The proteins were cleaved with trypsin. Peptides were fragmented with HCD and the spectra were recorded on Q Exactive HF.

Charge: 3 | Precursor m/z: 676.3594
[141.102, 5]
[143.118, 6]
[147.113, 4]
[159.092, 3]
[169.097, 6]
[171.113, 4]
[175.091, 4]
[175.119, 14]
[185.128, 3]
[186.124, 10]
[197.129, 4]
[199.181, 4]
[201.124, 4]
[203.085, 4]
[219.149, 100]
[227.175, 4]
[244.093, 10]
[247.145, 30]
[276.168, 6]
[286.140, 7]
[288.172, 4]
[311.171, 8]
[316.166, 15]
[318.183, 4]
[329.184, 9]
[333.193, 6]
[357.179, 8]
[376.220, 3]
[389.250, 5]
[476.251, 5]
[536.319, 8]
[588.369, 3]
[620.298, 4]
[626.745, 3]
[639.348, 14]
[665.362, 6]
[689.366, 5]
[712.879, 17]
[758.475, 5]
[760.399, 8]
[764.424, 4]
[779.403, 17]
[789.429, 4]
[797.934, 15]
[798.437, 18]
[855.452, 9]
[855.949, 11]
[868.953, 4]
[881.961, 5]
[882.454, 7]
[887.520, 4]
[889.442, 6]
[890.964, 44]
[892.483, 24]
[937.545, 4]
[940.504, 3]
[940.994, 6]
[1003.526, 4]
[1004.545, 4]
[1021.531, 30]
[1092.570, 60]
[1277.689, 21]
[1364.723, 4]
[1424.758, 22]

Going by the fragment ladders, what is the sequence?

Charge 3+ and m/z 676.3594 put the neutral mass of the precursor at 2026.056 Da.

The y-ion series, read from the C-terminus, with a start of 19.018 (water plus a proton):
y1 175.119: +156.101 = R
y2 276.168: +101.049 = T
y3 389.250: +113.082 = L/I
y4 536.319: +147.069 = F
y5 665.362: +129.043 = E
y6 779.403: +114.041 = N
y7 892.483: +113.080 = L/I
y8 1021.531: +129.048 = E
y9 1092.570: +71.039 = A
y10 1277.689: +185.119 = K(+57.02)
y11 1424.758: +147.069 = F
Step from the last y ion to MH+: 602.31 = an unread stretch

Starting from a proton (1.007), the b series reads from the N-terminus:
b2 247.145: +246.138 = a gap that fits F + V (order open)
b3 318.183: +71.038 = A

Given the precursor mass, the b ion at 318.183 and the y ion at 1424.758 break bonds that are 285.13 apart: a gap that fits E + R, or V + W (order open)

That gives [246.138 Da]A[285.13 Da]FK[Carbamidomethyl]AELNEFLTR; these steps do not settle the rest. Any L could be I.

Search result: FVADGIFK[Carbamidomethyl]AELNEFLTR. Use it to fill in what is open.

- FV: calculated 246.137, observed 246.138
- DGI: calculated 285.132, observed 285.13
Total: 2026.052 Da calculated, 2026.056 Da from the precursor.

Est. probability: 90%
Fragment ions: y1 = 175.12 | y2 = 276.17 | y3 = 389.25 | y4 = 536.32 | y5 = 665.36 | y6 = 779.40 | y7 = 892.48 | y8 = 1021.53 | y9 = 1092.57 | y10 = 1277.69 | y10++ = 639.35 | y11 = 1424.76 | y11++ = 712.88 | y13++ = 797.93 | y14++ = 855.45 | y15++ = 890.96 | y16++ = 940.50 | b2 = 247.15 | b3 = 318.18 | y3-H2O++ = 186.12 | y8-H2O = 1003.53 | y13-NH3++ = 789.43 | y15-H2O++ = 881.96 | y15-NH3++ = 882.45 | a2 = 219.15 | VA-CO internal = 143.12 | VA internal = 171.11 | NE internal = 244.09 | VAD internal = 286.14 | FK[Carbamidomethyl] internal = 333.19 | ELN internal = 357.18 | y13++ M+1 = 798.44 | y14++ M+1 = 855.95